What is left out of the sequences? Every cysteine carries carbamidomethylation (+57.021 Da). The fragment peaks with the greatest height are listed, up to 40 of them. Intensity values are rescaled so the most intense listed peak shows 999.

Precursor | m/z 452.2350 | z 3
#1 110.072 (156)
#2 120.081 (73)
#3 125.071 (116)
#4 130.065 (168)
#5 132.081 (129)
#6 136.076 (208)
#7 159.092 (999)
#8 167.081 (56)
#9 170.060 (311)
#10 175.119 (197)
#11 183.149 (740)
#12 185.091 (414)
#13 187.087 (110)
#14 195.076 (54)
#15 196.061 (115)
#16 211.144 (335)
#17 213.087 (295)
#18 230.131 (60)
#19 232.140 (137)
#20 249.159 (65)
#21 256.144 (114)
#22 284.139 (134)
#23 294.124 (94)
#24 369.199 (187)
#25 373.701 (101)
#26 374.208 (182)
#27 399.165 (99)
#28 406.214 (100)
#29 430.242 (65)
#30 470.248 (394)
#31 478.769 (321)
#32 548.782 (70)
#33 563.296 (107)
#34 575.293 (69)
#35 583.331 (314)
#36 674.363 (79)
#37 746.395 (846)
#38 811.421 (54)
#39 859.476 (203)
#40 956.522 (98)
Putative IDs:
- DPWPIYLTHGR (confidence 0.99)
Calculated monoisotopic mass: 1353.6830 Da
Mass error: +0.1 ppm
Intensity explained: 79%
Source protein: Glutamate-1-semialdehyde aminotransferase (Aminomutase), PLP-dependent (FRAAL6024, Q0RD26)
Location: 61-71
Organism: Frankia alni
Precursor neutral mass: 1353.683 Da
Order not fixed by the main ion series: D1-P2
Fragment ions:
#1 110.072 (156) (H immonium)
#2 120.081 (73) (?)
#3 125.071 (116) (?)
#4 130.065 (168) (?)
#5 132.081 (129) (?)
#6 136.076 (208) (Y immonium)
#7 159.092 (999) (W immonium)
#8 167.081 (56) (?)
#9 170.060 (311) (?)
#10 175.119 (197) (y1)
#11 183.149 (740) (internal PI-CO)
#12 185.091 (414) (a2)
#13 187.087 (110) (?)
#14 195.076 (54) (b2-H2O)
#15 196.061 (115) (?)
#16 211.144 (335) (internal PI)
#17 213.087 (295) (b2)
#18 230.131 (60) (?)
#19 232.140 (137) (y2)
#20 249.159 (65) (?)
#21 256.144 (114) (internal PW-CO)
#22 284.139 (134) (internal PW)
#23 294.124 (94) (?)
#24 369.199 (187) (y3)
#25 373.701 (101) (y6^2+)
#26 374.208 (182) (internal PIY)
#27 399.165 (99) (b3)
#28 406.214 (100) (?)
#29 430.242 (65) (y7^2+)
#30 470.248 (394) (y4)
#31 478.769 (321) (y8^2+)
#32 548.782 (70) (?)
#33 563.296 (107) (y9-NH3^2+)
#34 575.293 (69) (?)
#35 583.331 (314) (y5)
#36 674.363 (79) (?)
#37 746.395 (846) (y6)
#38 811.421 (54) (?)
#39 859.476 (203) (y7)
#40 956.522 (98) (?)

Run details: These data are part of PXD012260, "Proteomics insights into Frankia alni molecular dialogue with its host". The material is from Frankia alni ACN14a. Conditions of this sample: strain: ACN14a. Digestion enzyme: trypsin. The instrument used was Q Exactive.